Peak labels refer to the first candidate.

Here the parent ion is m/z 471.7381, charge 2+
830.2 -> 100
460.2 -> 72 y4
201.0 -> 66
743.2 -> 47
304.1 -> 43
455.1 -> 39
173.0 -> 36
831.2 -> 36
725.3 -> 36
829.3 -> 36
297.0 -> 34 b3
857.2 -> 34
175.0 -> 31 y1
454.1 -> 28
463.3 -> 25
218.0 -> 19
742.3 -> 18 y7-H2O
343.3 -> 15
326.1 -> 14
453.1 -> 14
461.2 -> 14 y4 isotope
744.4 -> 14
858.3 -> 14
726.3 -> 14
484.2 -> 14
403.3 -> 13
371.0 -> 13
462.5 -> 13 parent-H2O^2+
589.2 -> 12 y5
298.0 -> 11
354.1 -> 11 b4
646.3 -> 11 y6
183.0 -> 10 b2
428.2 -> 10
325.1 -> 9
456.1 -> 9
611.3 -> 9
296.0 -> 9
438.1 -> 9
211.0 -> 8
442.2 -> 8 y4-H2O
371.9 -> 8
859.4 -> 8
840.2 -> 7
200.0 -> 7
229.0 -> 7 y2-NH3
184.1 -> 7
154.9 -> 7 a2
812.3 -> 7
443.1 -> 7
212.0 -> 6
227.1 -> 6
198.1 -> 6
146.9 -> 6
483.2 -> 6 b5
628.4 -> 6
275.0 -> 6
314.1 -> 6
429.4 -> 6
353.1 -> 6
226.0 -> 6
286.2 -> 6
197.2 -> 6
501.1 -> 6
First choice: [-17.0265]-QANGELTAR
Confidence: confident, 99%
Other possibilities: none
Modifications: cyclisation to pyroglutamate on the N-terminus
Mass error: +5.3 ppm
Intensity explained: 23%
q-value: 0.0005
Neutral mass: 941.462 Da

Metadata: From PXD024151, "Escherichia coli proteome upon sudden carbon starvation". In terms of species, the sample is from Escherichia coli. Proteins were subjected to digestion with trypsin. The instrument was LTQ Orbitrap Elite, and the fragmentation method was CID. MS2 resolution: low (0.5 m/z tolerance).